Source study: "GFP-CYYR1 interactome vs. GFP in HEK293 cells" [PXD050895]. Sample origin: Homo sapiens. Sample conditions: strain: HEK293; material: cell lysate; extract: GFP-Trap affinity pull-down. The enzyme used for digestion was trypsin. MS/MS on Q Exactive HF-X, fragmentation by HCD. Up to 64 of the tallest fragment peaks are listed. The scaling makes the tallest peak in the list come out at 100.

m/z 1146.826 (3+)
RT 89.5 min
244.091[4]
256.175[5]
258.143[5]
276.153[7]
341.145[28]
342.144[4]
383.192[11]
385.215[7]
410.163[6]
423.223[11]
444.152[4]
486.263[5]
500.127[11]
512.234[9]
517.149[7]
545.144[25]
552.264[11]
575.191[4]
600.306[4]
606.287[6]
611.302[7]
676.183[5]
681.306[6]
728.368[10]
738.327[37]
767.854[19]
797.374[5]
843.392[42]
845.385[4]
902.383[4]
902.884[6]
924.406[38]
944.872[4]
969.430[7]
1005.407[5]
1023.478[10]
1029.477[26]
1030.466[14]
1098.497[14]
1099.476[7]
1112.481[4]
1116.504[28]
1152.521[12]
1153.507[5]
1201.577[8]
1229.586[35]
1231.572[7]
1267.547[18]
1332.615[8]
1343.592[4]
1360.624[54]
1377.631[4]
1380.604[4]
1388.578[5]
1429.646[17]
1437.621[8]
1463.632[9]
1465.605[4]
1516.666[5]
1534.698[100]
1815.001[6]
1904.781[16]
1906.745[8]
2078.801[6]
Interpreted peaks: no assignments
Peptide candidates: no confident match